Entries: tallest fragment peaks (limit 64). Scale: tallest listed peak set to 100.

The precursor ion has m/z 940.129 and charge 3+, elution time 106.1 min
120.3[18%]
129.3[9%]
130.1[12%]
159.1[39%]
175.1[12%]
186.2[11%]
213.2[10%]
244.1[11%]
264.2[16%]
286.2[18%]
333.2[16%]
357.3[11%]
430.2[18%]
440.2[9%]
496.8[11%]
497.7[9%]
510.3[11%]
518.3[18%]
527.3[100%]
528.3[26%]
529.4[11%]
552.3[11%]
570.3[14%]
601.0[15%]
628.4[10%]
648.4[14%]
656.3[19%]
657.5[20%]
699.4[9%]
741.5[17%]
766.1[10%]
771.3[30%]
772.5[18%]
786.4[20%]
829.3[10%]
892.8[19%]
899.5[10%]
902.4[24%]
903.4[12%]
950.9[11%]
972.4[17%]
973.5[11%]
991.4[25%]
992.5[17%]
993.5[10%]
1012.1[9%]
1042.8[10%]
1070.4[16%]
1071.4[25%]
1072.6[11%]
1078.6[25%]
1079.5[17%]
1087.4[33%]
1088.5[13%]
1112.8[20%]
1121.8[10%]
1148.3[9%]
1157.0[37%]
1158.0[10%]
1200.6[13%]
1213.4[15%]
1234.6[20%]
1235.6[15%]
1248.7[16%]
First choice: TVGAQIPTGFDPTVWGISPDMASSIDR
Confidence in the match: 0.90
Close rivals: none in contention
Mods: none | Monoisotopic mass: 2817.3643 Da | Matched intensity: 27% | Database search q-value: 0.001 | Precursor neutral mass: 2817.365 Da
Fragment matches:
| m/z | ion |
|---|---|
| 175.1 | y1 |
| 648.4 | y6 |
| 991.4 | y9 |
| 1078.6 | y10 |
| 1248.7 | y12 |
| 570.3 | b6 |
| 972.4 | b10 |
| 1087.4 | b11 |
| 1121.8 | b22++ |
| 440.2 | b5-NH3 |
| 552.3 | b6-H2O |
| 1070.4 | b11-NH3 |
| 159.1 | imm(W) |
| 973.5 | b10 isotope |
| 992.5 | y9 isotope |
| 1079.5 | y10 isotope |
| 1088.5 | b11 isotope |

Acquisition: The origin of the sample is Mycolicibacterium smegmatis. Enzyme: trypsin. Data acquired on Orbitrap Fusion. Expect fragment mass errors of up to 0.5 m/z.